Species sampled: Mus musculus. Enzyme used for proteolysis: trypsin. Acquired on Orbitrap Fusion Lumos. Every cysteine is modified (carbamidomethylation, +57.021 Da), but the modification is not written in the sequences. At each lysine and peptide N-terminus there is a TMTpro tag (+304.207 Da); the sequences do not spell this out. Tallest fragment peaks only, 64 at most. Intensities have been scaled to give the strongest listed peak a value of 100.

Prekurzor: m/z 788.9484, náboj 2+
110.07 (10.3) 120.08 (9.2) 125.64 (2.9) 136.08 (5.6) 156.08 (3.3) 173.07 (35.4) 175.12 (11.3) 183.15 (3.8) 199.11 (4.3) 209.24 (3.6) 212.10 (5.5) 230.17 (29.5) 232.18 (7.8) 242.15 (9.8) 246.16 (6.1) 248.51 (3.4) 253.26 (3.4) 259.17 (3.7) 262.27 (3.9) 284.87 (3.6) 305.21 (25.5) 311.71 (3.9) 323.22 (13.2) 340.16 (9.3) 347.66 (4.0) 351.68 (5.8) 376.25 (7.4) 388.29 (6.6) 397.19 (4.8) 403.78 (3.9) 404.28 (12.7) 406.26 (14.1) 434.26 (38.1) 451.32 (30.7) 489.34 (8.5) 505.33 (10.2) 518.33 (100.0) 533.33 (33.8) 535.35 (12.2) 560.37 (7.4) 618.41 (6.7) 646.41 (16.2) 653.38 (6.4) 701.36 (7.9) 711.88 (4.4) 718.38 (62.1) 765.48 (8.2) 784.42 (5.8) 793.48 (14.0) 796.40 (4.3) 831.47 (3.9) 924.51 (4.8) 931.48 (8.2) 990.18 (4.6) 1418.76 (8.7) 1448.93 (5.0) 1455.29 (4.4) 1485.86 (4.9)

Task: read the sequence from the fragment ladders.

The precursor at m/z 788.9484 with charge 2+ has a neutral mass of 1575.882 Da.

Reading from the C-terminal end, the y series starts at water plus a proton (19.018):
y1 451.32: +432.30 = K(+304.21)
y3 653.38: +202.06 = a gap consistent with A + M, or D + S
y4 784.42: +131.04 = M
y5 931.48: +147.06 = F
Last y ion to whole peptide (MH+): 645.41 = residues not identified by this step

For the b series, read from the N-terminus and start from a proton (1.007):
b1 434.26: +433.25 = E with the terminal +304.21
b2 533.33: +99.07 = V
b3 646.41: +113.08 = L/I
b4 793.48: +147.07 = F
b5 924.51: +131.03 = M
End of the b ladder to MH+ - H2O: 634.37 = residues not identified by this step

What the steps support is EVLFM<202.06>K; they leave the rest open. I and L are not distinguished.

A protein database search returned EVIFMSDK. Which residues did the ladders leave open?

202.06: SD, 202.059 by calculation
Peptide mass: 1575.883 Da (calculated).

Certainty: high, 99%
Annotation: 120.08 = Imm-F; 305.21 = cleaved tag; 406.26 = a1; 434.26 = b1; 451.32 = y1; 505.33 = a2; 533.33 = b2; 618.41 = a3; 646.41 = b3; 653.38 = y3; 765.48 = a4; 784.42 = y4; 793.48 = b4; 924.51 = b5; 931.48 = y5